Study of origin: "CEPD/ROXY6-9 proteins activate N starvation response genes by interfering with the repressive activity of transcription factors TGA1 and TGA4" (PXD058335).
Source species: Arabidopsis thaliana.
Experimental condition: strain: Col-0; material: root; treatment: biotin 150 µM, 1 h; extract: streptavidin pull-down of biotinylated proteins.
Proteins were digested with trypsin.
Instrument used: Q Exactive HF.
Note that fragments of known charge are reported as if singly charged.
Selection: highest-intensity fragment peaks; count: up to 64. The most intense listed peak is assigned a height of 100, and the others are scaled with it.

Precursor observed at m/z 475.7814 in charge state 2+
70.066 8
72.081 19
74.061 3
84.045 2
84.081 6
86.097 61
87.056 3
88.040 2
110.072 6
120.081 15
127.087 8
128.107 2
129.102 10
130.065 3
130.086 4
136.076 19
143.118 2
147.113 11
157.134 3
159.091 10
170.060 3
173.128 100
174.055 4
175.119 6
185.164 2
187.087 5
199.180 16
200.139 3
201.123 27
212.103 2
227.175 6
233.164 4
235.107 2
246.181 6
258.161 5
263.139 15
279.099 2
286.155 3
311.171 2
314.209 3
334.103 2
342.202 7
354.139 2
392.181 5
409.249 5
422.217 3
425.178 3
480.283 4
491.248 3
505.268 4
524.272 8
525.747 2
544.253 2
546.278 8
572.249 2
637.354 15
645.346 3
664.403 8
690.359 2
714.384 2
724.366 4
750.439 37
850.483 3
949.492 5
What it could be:
  SILLDYVK | 0.99
PTMs: none
Calculated monoisotopic mass: 949.5484 Da
Error: -0.2 ppm
Explained intensity: 70%
Bond coverage: 6 of 7
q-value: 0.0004
Precursor neutral mass: 949.548 Da
Peak annotations:
| m/z | ion |
|---|---|
| 173.13 | a2 |
| 86.10 | imm. L/I |
| 750.44 | y6 |
| 201.12 | b2 |
| 136.08 | imm. Y |
| 72.08 | imm. V |
| 199.18 | internal IL-CO |
| 637.35 | y5 |
| 263.14 | internal YV |
| 147.11 | y1 |
| 129.10 | y1-H2O |
| 524.27 | y4 |
| 342.20 | internal LLD |
| 246.18 | y2 |
| 227.18 | internal IL |
| 84.08 | imm. K-NH3 |
| 409.25 | y3 |
| 392.18 | internal LDY |
| 505.27 | internal LLDY |
| 130.09 | y1-NH3 |
| 491.25 | internal LDYV |
| 314.21 | b3 |
| 279.10 | internal DY |
| 88.04 | imm. D |